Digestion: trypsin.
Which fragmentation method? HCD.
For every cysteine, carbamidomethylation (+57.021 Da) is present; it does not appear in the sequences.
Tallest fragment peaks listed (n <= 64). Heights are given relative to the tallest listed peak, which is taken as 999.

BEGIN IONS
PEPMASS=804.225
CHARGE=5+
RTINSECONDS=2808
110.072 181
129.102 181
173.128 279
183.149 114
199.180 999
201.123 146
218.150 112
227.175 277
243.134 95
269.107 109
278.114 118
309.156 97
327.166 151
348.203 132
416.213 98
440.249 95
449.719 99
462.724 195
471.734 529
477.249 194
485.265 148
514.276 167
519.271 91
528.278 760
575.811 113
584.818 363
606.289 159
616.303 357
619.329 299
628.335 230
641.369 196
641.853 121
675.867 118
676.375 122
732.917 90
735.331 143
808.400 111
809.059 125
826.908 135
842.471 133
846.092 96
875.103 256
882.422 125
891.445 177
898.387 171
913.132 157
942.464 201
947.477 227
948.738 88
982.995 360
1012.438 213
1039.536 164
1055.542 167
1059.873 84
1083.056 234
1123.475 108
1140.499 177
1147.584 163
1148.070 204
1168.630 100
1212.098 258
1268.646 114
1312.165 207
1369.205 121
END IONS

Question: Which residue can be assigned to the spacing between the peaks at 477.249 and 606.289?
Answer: Spacing 129.040 -> glutamate (E), residue mass 129.043.

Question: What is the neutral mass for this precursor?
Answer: 4016.089 Da, calculated as (m/z − 1.00728) × 5.

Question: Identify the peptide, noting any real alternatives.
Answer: LLPLHHMPTQLLSIEESLALQKQQKQNYEEMQAK
Estimated confidence: 99%

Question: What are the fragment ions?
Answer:
y2+	218.150
y4+	477.249
y5+	606.289
y6+	735.331
y7+	898.387
y8+	1012.438
y9+	1140.499
y13++	826.908
y15++	947.477
y16++	982.995
y17++	1039.536
y18++	1083.056
y19++	1147.584
y20++	1212.098
y20+++	808.400
y21++	1268.646
y21+++	846.092
y22++	1312.165
y22+++	875.103
b2+	227.175
b7+	842.471
b10+	1168.630
b10++	584.818
y1-H2O+	129.102
y2-NH3+	201.123
y9-NH3+	1123.475
y14-NH3++	882.422
b10-H2O++	575.811
a2+	199.180
internal IE	243.134
internal HM	269.107
internal NY	278.114
internal PTQ-H2O	309.156
internal PTQ	327.166
internal PLH	348.203
internal PTQL	440.249
internal PLHH	485.265
internal PLHHM	616.303
imm H	110.072